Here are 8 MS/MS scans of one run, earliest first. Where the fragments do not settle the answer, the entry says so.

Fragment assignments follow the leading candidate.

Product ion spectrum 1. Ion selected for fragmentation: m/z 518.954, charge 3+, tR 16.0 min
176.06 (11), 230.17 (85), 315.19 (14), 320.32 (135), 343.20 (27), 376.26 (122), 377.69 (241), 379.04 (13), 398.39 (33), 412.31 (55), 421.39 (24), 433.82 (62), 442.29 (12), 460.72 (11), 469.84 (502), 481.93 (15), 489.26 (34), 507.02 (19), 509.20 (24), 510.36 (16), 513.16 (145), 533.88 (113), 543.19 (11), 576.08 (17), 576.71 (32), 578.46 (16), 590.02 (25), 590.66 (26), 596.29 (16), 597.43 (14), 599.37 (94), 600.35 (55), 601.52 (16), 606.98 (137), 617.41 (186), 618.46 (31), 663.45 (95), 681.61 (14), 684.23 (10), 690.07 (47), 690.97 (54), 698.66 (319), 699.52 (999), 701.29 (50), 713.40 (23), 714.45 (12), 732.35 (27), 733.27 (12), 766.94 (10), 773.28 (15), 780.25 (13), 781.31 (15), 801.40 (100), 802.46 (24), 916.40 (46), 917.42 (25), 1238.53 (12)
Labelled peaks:
y1 +K[+229.1629]: 376.26
y2 +I: 489.26
y3 +Q: 617.41
y4++ +D[+21.9819]: 377.69
y9++: 606.98
b1 +[+229.1629]-L: 343.20
b6: 801.40
b7++ +D[+21.9819]: 469.84
b8++ +Q: 533.88
b9++ +I: 590.66
y3-H2O: 599.37
precursor-H2O+++: 513.16
y3 isotope: 618.46
b6 isotope: 802.46
Likeliest peptide: [+229.1629]-LGGSQEDQIK[+229.1629] + a sodium ion in place of a proton (+21.982 Da) (site open)
Estimated confidence: fairly high
Protein: Transaldolase (TALDO1, P37837) | Measured neutral mass: 1553.840 Da

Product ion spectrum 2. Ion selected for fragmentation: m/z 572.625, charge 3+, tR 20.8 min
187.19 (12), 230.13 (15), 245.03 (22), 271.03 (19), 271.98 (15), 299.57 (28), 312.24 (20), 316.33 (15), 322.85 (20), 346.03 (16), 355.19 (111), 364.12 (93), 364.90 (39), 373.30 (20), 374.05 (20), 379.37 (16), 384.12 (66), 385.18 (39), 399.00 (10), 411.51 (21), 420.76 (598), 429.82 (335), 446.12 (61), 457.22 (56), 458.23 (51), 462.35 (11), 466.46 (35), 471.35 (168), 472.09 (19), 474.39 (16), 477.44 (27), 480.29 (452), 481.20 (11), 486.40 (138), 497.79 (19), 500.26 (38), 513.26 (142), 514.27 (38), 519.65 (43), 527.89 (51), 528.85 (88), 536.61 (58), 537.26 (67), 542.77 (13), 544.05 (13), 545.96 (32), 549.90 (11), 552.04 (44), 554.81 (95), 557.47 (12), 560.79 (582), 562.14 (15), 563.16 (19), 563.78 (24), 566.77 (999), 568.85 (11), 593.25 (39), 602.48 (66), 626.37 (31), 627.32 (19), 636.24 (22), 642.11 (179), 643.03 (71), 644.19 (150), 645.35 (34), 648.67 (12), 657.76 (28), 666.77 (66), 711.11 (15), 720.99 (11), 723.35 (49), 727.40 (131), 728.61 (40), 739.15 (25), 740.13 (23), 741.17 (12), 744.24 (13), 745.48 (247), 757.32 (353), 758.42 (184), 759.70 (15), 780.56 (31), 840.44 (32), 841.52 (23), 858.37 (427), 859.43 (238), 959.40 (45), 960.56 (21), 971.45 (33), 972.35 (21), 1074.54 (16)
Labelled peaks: -
Likeliest peptide: no peptide assigned
Measured neutral mass: 1714.853 Da

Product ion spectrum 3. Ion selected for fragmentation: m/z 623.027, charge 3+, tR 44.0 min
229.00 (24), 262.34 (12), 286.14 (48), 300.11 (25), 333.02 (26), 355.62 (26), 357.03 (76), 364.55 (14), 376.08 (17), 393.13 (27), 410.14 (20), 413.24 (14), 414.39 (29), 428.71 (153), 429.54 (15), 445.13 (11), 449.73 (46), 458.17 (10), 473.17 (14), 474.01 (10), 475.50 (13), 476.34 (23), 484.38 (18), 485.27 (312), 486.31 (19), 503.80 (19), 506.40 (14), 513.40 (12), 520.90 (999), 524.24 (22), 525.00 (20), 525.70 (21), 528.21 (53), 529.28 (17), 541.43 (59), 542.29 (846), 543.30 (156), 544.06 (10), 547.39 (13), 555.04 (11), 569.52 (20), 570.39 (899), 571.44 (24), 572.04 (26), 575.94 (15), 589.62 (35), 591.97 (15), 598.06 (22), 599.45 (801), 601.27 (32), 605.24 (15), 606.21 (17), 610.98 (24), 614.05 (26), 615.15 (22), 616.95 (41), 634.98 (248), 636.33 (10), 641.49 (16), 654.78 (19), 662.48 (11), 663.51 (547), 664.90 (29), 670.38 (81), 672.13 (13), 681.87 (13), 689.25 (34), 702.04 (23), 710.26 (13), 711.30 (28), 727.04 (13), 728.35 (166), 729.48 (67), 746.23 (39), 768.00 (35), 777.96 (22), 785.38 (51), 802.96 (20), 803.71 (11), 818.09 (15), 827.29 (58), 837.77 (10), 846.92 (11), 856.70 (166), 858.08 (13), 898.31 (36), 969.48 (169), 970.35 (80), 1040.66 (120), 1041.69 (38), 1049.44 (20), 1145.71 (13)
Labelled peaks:
y3 +PS[-18.0106]K[+229.1629]: 542.29
y4 +G: 599.45
y5 +E: 728.35
y6 +V: 827.29
y7++ +A: 449.73
b7: 785.38
b8 +A: 856.70
b8++: 428.71
b9 +I: 969.48
b9++: 485.27
b10 +A: 1040.66
b10++: 520.90
b11++ +V: 570.39
b12++ +E: 634.98
b13++ +G: 663.51
y3-H2O: 524.24
y3 isotope: 543.30
y5 isotope: 729.48
b9 isotope: 970.35
b10 isotope: 1041.69
Likeliest peptide: [+229.1629]-EAGAGGLAIAVEGPS[-18.0106]K[+229.1629]
Estimated confidence: fairly high
Modified residues: a TMT 6/10/11-plex tag on the N-terminus, dehydration on S15 and a TMT 6/10/11-plex tag on K16 | Chemical formula: C77[13C]8H141N19[15N]2O25 | Protein: Filamin-A (FLNA, P21333) | Measured neutral mass: 1866.059 Da | Order not fixed by the main ion series: E1-L7, P14-K16

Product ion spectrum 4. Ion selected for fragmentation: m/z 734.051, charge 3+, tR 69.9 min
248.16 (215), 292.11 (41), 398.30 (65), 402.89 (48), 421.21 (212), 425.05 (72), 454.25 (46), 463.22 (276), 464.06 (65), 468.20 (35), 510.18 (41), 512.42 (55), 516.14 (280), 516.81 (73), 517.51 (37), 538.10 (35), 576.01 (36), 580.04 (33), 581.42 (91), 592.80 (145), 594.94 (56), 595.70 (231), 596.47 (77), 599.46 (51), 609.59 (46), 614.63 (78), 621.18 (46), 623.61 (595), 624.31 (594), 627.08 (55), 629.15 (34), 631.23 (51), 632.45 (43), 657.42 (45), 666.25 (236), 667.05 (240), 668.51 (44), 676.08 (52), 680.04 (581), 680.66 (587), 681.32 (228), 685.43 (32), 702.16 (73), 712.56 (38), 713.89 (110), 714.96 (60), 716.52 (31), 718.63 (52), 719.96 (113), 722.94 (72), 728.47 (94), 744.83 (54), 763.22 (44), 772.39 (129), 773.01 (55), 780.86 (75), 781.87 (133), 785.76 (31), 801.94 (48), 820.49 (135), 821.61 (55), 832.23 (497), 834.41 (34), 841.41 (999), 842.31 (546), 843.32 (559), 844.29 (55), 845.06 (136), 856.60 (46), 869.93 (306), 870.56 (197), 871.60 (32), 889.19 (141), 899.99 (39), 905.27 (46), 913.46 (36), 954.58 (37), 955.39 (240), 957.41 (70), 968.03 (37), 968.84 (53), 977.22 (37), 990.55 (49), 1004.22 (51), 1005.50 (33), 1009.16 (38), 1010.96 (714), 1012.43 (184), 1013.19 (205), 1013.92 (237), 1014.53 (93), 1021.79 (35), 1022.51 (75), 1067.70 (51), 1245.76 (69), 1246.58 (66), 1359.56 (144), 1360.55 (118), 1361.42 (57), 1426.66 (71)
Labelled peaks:
y4: 516.14
y5 +D: 631.23
y7 +PL: 841.41
y7++: 421.21
y8 +I: 954.58
y11 +PHG: 1245.76
y12++ +S: 667.05
y17++: 957.41
b7: 955.39
b9++ +PH: 595.70
b11 +GI: 1359.56
b11++: 680.66
b14++ +PLD: 843.32
b17++ +LLD: 1013.92
b12-H2O++: 719.96
y11++ or b10++: 623.61
y7 isotope: 842.31
b11 isotope: 1360.55
Likeliest peptide: [+229.1629]-GTEDITSPHGIPLDLLDR with a sodium ion in place of a proton (+21.982 Da); the site is not settled
Estimated confidence: fairly high
Protein: RuvB-like 1 (RUVBL1, Q9Y265) | Measured neutral mass: 2199.131 Da

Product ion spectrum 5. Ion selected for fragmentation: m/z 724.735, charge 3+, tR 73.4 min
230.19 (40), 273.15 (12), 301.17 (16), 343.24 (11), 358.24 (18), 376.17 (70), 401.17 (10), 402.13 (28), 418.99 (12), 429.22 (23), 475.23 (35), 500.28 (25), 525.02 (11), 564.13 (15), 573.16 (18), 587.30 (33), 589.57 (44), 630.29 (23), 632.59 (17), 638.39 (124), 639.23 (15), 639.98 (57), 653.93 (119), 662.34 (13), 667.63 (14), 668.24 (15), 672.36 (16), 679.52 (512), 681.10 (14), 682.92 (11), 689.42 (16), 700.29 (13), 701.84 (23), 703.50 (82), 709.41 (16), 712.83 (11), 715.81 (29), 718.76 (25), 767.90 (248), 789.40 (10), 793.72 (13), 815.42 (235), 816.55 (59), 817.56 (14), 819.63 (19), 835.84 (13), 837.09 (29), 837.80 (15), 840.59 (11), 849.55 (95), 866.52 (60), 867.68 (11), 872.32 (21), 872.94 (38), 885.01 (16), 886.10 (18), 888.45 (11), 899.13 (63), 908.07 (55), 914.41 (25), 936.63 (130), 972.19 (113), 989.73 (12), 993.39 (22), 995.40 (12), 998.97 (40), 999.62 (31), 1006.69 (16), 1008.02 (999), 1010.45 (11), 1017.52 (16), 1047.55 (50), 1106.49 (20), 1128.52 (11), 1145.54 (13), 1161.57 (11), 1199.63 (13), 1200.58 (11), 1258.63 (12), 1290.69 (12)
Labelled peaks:
y1 +K[+229.1629]: 376.17
y2 +V: 475.23
y3 +Y: 638.39
y5 +VE: 866.52
y8++ +IQE[+21.9819]: 630.29
y9++ +V: 679.52
y12++ +SLD: 837.09
y13++ +A: 872.94
y14++ +A: 908.07
y15++ +G: 936.63
b3 +[+229.1629]-AGA: 429.22
b4 +A: 500.28
b5 +S: 587.30
b7 +LD: 815.42
b8 +V: 914.41
b11++ +IQE[+21.9819]: 653.93
b12++ +V: 703.50
b13++ +E: 767.90
b14++ +Y: 849.55
precursor-H2O+++: 718.76
y3 isotope: 639.23
b7 isotope: 816.55
y5 isotope: 867.68
Likeliest peptide: [+229.1629]-AGAASLDVIQEVEYVK[+229.1629] and a sodium ion in place of a proton (+21.982 Da), position not fixed by the fragments
Estimated confidence: fairly high
Protein: Probable ATP-dependent RNA helicase DDX41 (DDX41, Q9UJV9) | Measured neutral mass: 2171.183 Da

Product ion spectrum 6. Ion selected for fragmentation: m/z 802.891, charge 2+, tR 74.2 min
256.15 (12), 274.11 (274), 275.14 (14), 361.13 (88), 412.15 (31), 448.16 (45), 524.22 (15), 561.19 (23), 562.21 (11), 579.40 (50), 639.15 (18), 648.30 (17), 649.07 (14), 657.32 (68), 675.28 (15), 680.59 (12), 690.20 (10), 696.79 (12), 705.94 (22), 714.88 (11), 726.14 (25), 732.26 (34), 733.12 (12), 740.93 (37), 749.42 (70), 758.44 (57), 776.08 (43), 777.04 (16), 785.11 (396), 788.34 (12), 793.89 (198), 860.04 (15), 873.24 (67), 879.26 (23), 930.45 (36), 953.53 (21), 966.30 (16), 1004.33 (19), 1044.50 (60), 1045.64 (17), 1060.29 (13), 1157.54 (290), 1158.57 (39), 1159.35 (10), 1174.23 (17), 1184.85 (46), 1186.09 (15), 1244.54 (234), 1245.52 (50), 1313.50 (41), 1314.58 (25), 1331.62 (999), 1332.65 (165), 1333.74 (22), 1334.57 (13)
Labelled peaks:
y3 +PSA: 274.11
y4 +S: 361.13
y5 +S: 448.16
y6 +L: 561.19
y8 +GN: 732.26
y9 +F: 879.26
b6: 930.45
b7 +N: 1044.50
b8 +L: 1157.54
b9 +S: 1244.54
b10 +S: 1331.62
y7-H2O: 657.32
b10-H2O: 1313.50
precursor-H2O++: 793.89
y6 isotope: 562.21
y8 isotope: 733.12
b7 isotope: 1045.64
b8 isotope: 1158.57
b9 isotope: 1245.52
b10 isotope: 1332.65
Likeliest peptide: [+229.1629]-FFDSFGNLSSPSA
Estimated confidence: high
Modified residues: a TMT 6/10/11-plex tag on the N-terminus | Chemical formula: C71[13C]4H106N15[15N]O23 | Protein: Hemoglobin subunit epsilon (HBE1, P02100) | Measured neutral mass: 1603.767 Da | Order not fixed by the main ion series: F1-S4, P11-A13

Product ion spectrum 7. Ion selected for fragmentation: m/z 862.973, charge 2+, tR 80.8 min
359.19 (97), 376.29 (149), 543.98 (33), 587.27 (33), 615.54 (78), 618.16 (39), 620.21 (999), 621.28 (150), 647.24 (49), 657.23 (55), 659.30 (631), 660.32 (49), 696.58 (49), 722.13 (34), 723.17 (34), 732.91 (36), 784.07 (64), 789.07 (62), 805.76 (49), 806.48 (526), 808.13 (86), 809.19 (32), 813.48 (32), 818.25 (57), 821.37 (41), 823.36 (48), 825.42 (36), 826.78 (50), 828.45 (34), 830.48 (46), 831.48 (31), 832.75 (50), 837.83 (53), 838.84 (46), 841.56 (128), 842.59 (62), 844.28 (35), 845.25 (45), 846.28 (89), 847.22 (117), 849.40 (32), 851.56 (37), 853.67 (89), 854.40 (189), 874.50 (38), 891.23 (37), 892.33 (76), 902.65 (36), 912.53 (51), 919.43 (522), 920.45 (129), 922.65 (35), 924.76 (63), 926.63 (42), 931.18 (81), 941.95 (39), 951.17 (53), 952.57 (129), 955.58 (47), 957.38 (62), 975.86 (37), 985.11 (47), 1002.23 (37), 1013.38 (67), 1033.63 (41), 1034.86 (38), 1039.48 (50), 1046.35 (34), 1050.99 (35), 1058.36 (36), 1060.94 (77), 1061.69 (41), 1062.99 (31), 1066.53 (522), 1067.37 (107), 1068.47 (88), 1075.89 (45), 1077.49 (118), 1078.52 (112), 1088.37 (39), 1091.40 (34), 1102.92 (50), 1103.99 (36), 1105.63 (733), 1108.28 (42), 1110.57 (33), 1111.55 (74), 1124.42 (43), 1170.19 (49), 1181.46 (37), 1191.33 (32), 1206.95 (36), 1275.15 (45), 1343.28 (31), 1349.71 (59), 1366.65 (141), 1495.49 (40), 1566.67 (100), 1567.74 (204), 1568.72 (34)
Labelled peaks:
y1 +K[+229.1629]: 376.29
y3 +PF: 620.21
y4 +W: 806.48
y6 +FL: 1066.53
y9 +ANN[+0.9840]: 1366.65
b1 +[+229.1629]-E: 359.19
b4 +ANN[+0.9840]: 659.30
b7 +FLW: 1105.63
a7: 1077.49
y5 or b6: 919.43
precursor-H2O++: 853.67
y3 isotope: 621.28
b4 isotope: 660.32
y6 isotope: 1067.37
Likeliest peptide: [+229.1629]-EANN[+0.9840]FLWPFK[+229.1629]
Estimated confidence: fairly high
Modified residues: a TMT 6/10/11-plex tag on the N-terminus, deamidation on N4 and a TMT 6/10/11-plex tag on K10 | Chemical formula: C78[13C]8H123N15[15N]2O20 | Protein: Large ribosomal subunit protein uL30 (RPL7, P18124) | Measured neutral mass: 1723.931 Da | Order not fixed by the main ion series: A2-N4, F5-L6, P8-F9

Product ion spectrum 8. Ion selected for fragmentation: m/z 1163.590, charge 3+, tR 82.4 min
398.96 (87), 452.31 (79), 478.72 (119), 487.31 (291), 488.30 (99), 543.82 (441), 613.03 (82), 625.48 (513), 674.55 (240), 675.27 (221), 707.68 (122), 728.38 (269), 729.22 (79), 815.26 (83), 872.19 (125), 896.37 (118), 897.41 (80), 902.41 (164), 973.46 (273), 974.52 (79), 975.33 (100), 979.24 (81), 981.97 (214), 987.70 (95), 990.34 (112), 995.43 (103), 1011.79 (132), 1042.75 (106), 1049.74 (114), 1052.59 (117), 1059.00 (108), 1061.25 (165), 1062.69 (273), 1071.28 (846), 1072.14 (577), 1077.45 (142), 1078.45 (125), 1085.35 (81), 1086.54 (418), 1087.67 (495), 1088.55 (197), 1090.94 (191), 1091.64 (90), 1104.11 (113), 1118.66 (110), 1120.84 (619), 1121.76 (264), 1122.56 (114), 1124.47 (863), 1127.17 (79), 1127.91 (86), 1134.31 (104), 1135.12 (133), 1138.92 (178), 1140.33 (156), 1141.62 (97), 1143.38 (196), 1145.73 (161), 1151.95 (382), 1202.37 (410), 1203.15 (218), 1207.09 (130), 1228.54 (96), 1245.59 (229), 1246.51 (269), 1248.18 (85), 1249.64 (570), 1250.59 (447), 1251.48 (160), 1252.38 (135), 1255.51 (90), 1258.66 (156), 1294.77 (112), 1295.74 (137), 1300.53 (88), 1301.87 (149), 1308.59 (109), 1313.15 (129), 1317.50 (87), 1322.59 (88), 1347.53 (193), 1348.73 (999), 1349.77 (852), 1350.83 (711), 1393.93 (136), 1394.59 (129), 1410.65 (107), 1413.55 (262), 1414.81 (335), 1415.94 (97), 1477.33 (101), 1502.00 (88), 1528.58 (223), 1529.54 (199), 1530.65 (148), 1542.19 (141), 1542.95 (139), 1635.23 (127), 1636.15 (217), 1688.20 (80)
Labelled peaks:
y7: 728.38
y10 +TTF: 1077.45
y12 +PA: 1245.59
y14 +PA: 1413.55
y15 +D: 1528.58
y16++ +T: 815.26
y17++ +L: 872.19
y21++: 1071.28
y22++ +V: 1120.84
y23++ +Y: 1202.37
y24++ +I: 1258.66
y29++: 1502.00
b3 +[+229.1629]-GSI: 487.31
b5 +TS: 675.27
b7 +VQ: 902.41
b8 +A: 973.46
b9 +I: 1086.54
b9++: 543.82
b10 +Y: 1249.64
b10++: 625.48
b11 +V: 1348.73
b22++: 1207.09
b3 isotope: 488.30
y7 isotope: 729.22
b8 isotope: 974.52
b10 isotope: 1250.59
b11 isotope: 1349.77
y15 isotope: 1529.54
Likeliest peptide: [+229.1629]-GSITSVQAIYVPADDLTDPAPATTFAHLDATT
Estimated confidence: high
Modified residues: a TMT 6/10/11-plex tag on the N-terminus | Chemical formula: C152[13C]4H243N36[15N]O53 | Protein: ATP synthase F(1) complex subunit beta, mitochondrial (ATP5F1B, P06576) | Measured neutral mass: 3487.748 Da | Order not fixed by the main ion series: G1-I3, T4-S5, V6-Q7, P12-D15, P19-A20, P21-A22, T23-F25, A26-T32

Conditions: organism=Homo sapiens. Experimental condition: material: nuclear lysate; extract: streptavidin enrichment of biotin-tagged chromatin proteins. The peptides come from proteins digested with trypsin. Mass spectrometer LTQ Orbitrap, fragmentation CID. Fragment tolerance: 0.5 m/z.